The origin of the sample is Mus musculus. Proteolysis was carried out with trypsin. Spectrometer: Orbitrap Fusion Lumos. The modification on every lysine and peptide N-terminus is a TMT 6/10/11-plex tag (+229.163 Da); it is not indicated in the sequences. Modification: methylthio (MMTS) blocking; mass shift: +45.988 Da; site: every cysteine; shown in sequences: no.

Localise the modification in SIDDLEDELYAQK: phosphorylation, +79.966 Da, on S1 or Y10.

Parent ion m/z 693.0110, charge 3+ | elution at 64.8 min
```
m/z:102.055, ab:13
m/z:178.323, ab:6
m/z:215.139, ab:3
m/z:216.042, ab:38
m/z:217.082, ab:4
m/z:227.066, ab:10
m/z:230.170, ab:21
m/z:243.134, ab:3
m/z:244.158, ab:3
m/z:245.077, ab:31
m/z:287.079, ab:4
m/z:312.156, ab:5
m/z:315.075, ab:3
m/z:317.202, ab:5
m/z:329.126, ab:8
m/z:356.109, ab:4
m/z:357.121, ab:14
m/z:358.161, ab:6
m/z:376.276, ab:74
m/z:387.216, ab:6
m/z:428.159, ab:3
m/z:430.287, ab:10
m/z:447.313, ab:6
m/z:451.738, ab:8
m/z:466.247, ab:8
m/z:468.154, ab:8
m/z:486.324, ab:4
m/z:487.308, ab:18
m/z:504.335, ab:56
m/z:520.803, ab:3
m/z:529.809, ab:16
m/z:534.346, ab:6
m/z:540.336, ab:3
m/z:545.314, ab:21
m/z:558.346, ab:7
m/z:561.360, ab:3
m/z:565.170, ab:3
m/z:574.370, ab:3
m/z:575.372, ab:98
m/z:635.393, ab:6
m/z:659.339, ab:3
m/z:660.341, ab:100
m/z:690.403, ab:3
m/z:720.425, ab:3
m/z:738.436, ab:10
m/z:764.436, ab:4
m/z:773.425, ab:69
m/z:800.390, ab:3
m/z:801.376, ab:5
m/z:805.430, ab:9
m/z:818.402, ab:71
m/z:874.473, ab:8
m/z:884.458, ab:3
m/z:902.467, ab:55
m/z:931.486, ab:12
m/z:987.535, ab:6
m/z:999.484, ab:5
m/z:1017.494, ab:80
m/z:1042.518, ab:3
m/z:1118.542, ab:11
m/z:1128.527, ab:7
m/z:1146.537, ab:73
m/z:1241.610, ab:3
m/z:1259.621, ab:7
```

Ion evidence (y4 at 818.402, b7 at 1017.494 and b8 at 1146.537) fits Y10, not S1. The modification is placed on Y10, which gives SIDDLEDELY(ph)AQK.

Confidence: 99%
What each peak is: 376.276 = y1; 504.335 = y2; 575.372 = y3; 818.402 = y4; 931.486 = y5; 466.247 = y5++; 317.202 = b1; 430.287 = b2; 545.314 = b3; 660.341 = b4; 773.425 = b5; 902.467 = b6; 1017.494 = b7; 1146.537 = b8; 1259.621 = b9; 486.324 = y2-H2O; 487.308 = y2-NH3; 244.158 = y2-NH3++; 558.346 = y3-NH3; 800.390 = y4-H2O; 801.376 = y4-NH3; 1042.518 = y6-H2O; 884.458 = b6-H2O; 999.484 = b7-H2O; 1128.527 = b8-H2O; 1241.610 = b9-H2O; 874.473 = a6; 1118.542 = a8; 215.139 = internal-LE-CO; 217.082 = internal-ED-CO; 227.066 = internal-ED-H2O; 243.134 = internal-LE; 245.077 = internal-ED; 287.079 = internal-Y(ph)A-CO; 315.075 = internal-Y(ph)A; 329.126 = internal-LY(ph)-CO; 357.121 = internal-LY(ph); 358.161 = internal-DLE; 428.159 = internal-LY(ph)A; 102.055 = immonium E; 216.042 = immonium Y(ph); 230.170 = tag ion